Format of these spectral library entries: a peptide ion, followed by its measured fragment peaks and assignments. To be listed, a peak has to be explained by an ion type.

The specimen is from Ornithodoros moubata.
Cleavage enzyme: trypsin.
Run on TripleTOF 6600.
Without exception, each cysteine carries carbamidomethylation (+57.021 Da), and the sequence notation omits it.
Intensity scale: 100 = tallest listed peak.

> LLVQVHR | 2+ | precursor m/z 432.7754
110.075 , 6 imm H
175.126 , 19 y1
199.181 , 63 a2
227.178 , 75 b2
261.645 , 5 y4-NH3 2+
270.163 , 7 y4 2+
312.186 , 22 y2
326.235 , 9 b3
341.222 , 5 internal LVQ
411.252 , 35 y3
424.259 , 4 parent-NH3 2+
521.305 , 4 y4-H2O
522.281 , 9 y4-NH3
539.306 , 74 y4
553.377 , 2 b5
621.341 , 5 y5-NH3
638.371 , 71 y5
690.416 , 4 b6
751.456 , 30 y6
864.546 , 100 parent
How sure: very strong, 99%